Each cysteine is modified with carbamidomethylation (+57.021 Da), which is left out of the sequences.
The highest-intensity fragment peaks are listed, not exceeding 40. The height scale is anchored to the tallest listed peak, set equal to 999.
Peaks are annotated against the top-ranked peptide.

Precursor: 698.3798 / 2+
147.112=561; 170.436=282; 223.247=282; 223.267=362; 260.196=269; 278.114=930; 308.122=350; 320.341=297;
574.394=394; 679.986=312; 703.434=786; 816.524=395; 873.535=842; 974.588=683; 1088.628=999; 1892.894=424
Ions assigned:
y_1	147.112
y_2	260.196
int(YN)	278.114
b_3	308.122
y_5	574.394
y_6	703.434
y_7	816.524
y_8	873.535
y_9	974.588
y_10	1088.628
Putative peptide: SGYNTGIEVSKIK
How sure: confident, 99%
Lower-ranked matches: none close
Molecular formula: C61H102N16O21; Calculated mass: 1394.7405 Da; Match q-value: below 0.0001; Source protein: Glutamyl-tRNA(Gln) amidotransferase subunit D (gatD, A0A060HJ55); Residues: 57-69; Organism: Nitrososphaera viennensis; Order not fixed by the main ion series: S1-Y3, V9-K11

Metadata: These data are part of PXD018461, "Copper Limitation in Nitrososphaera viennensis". The sample analysed here came from Nitrososphaera viennensis EN76. Conditions of this sample: strain: EN76; material: cells; treatment: copper limitation (TETA chelator); time: 13 days; extract: TRIzol protein extract. Proteins were digested with trypsin. Note that the instrument was Q Exactive Plus. Peaks come from MaxQuant's processed lists, in which most multiply charged fragments are given as 1+.